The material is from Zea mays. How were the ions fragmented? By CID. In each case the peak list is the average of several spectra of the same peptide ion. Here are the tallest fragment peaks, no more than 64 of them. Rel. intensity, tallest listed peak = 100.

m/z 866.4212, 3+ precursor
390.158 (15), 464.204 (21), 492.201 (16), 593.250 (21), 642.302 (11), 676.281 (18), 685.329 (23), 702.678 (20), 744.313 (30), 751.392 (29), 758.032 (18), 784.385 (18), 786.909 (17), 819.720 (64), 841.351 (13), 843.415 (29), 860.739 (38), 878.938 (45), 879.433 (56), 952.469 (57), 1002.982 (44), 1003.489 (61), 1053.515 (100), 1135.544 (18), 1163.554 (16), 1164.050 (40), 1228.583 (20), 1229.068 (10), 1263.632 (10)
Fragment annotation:
- 685.329: y7
- 784.385: y8 +V
- 1263.632: y13
- 843.415: y17 2+
- 878.938: y18 2+ +A
- 952.469: y19 2+ +F
- 1002.982: y20 2+ +T
- 1053.515: y21 2+ +T
- 1163.554: y23 2+ +GY
- 492.201: b5
- 593.250: b6 +T
- 841.351: b8 +TF
- 676.281: b7-H2O
- 464.204: a5
- 860.739: p-NH3 3+
- 879.433: y18 2+ M+1
- 1003.489: y20 2+ M+1
- 1164.050: y23 2+ M+1
Match: AAEGYTTFADAHVLAASHVSHAAGSR [0.90]
Explained intensity: 71%
Bond coverage: 9 of 25